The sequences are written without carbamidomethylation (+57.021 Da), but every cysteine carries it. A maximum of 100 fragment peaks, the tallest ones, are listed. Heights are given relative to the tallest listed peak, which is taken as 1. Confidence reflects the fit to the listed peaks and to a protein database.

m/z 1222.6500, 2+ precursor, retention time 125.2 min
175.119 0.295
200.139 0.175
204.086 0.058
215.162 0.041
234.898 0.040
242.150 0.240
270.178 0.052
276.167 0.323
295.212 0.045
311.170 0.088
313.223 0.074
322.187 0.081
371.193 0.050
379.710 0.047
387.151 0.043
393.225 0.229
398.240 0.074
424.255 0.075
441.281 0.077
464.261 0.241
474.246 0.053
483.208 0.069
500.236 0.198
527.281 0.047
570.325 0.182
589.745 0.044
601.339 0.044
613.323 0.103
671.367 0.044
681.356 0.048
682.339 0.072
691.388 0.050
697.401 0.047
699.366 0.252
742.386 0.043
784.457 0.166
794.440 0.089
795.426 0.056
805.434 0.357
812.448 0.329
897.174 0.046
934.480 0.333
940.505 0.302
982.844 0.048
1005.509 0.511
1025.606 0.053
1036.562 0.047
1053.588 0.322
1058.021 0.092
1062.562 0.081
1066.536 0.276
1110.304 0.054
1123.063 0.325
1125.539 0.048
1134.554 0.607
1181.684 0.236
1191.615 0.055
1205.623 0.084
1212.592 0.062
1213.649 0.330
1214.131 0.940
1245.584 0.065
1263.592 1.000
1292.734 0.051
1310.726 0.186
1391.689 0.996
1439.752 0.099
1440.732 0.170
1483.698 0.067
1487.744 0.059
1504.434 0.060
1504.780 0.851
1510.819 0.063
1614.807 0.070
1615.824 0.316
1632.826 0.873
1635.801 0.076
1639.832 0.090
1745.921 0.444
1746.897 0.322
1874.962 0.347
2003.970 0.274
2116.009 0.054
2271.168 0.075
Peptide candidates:
1. AKLQEEIQLKEEAENNLAAFR, probability 90%
Molecular formula: C106H174N30O36 | Theoretical neutral mass: 2443.2707 Da | Error: +6.0 ppm | Bond coverage: 18 of 20 | Protein match: Desmin (DES, P17661) | Position in protein: 192-212 | Protein's organism: Homo sapiens | Residues whose order the peaks leave open: A1-K2, N16-L17
Explained peaks: 175.119 -> y1 | 200.139 -> b2 | 242.150 -> internal-LQ | 295.212 -> b3-H2O | 313.223 -> b3 | 322.187 -> y2 | 371.193 -> internal-LQE | 387.151 -> internal-QEE | 393.225 -> y3 | 424.255 -> b4-NH3 | 441.281 -> b4 | 464.261 -> y4 | 500.236 -> internal-LQEE | 570.325 -> b5 | 671.367 -> a6 | 681.356 -> b6-H2O | 682.339 -> b6-NH3 | 691.388 -> y6 | 699.366 -> b6 | 784.457 -> a7 | 794.440 -> b7-H2O | 795.426 -> b7-NH3 | 805.434 -> y7 | 812.448 -> b7 | 934.480 -> y8 | 940.505 -> b8 | 1005.509 -> y9 | 1036.562 -> b9-NH3 | 1053.588 -> b9 | 1058.021 -> y18-NH3^2 | 1066.536 -> y18^2 | 1123.063 -> y19^2 | 1134.554 -> y10 | 1181.684 -> b10 | 1213.649 -> precursor-H2O^2 | 1214.131 -> precursor-NH3^2 | 1245.584 -> y11-H2O | 1263.592 -> y11 | 1292.734 -> b11-H2O | 1310.726 -> b11 | 1391.689 -> y12 | 1439.752 -> b12 | 1487.744 -> y13-NH3 | 1504.780 -> y13 | 1510.819 -> b13 | 1614.807 -> y14-H2O | 1615.824 -> y14-NH3 | 1632.826 -> y14 | 1639.832 -> b14 | 1745.921 -> y15 | 1874.962 -> y16 | 2003.970 -> y17

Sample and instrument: Sample organism: Homo sapiens. Conditions of this sample: material: saphenous vein tissue; clinical group: normal saphenous vein; extract: 4 M guanidine hydrochloride extract. The proteins had been digested by trypsin. Ion dissociation was performed by HCD.